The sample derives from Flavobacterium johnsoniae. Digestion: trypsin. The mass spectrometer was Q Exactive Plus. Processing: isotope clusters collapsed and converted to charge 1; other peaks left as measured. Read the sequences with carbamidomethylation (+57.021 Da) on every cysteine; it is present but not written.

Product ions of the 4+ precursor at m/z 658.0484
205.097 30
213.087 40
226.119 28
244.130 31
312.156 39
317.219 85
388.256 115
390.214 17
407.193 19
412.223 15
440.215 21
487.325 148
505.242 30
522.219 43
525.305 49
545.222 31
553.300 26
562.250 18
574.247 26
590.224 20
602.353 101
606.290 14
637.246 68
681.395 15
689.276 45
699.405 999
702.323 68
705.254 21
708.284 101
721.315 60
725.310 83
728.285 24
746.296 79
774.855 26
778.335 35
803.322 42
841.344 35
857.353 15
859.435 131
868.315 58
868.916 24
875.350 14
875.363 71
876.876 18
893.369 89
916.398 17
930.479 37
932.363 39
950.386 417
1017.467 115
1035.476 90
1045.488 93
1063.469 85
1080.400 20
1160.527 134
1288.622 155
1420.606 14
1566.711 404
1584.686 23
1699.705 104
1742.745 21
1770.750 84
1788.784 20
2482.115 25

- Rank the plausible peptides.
  * FGGKDTDGDGIYDKDDACPDVAGLK, 0.99

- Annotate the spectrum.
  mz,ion
205.097,b2
213.087,int(PD)
244.130,int(KD)
312.156,int(PDV)
317.219,y3
388.256,y4
390.214,b4
407.193,int(YDK)
440.215,int(PDVAG)
487.325,y5
505.242,b5
522.219,int(YDKD)
553.300,int(PDVAGL)
602.353,y6
606.290,b6
681.395,y7-H2O
699.405,y7
702.323,y13²⁺
721.315,b7
774.855,y14-H2O²⁺
778.335,b8
859.435,y8
868.916,y16²⁺
875.350,b9-H2O
876.876,b17-H2O²⁺
893.369,b9
930.479,y9
950.386,b10
1035.476,a11
1063.469,b11
1160.527,y11
1288.622,y12
1566.711,y14
1584.686,b15
1699.705,b16
1742.745,a17
1770.750,b17
2482.115,y24

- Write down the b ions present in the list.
  b2, b4, b5, b6, b7, b8, b9, b10, b11, b15, b16 and b17.